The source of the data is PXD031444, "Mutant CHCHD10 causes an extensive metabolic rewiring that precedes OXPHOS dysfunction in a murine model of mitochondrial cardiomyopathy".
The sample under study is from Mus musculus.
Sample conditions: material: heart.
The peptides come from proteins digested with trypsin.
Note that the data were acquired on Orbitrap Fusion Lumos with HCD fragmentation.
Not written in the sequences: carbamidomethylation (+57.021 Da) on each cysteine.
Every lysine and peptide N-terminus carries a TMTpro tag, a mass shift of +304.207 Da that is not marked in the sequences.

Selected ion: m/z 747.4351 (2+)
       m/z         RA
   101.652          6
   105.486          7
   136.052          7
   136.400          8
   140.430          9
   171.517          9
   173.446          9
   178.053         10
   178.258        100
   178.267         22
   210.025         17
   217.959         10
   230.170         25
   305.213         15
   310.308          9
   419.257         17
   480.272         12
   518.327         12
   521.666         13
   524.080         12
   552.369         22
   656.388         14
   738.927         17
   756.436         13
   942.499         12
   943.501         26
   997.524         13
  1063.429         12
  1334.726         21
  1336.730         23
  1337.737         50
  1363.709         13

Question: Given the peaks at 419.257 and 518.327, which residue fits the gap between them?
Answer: The interval measures 99.070 and matches valine (V), residue mass 99.068.

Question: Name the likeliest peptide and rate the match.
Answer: GGVHTADTK (confidence 98%)

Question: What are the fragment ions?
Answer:
| m/z | ion |
|---|---|
| 552.369 | y2 |
| 419.257 | b2 |
| 518.327 | b3 |
| 756.436 | b5 |
| 942.499 | b7 |
| 738.927 | parent-NH3 2+ |
| 305.213 | whole tag |

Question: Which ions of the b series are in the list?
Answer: b2, b3, b5 and b7.

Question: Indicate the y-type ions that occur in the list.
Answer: y2.

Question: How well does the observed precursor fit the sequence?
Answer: The expected m/z is 747.4320, making the error +4.1 ppm.

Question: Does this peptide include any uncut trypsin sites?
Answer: No missed sites.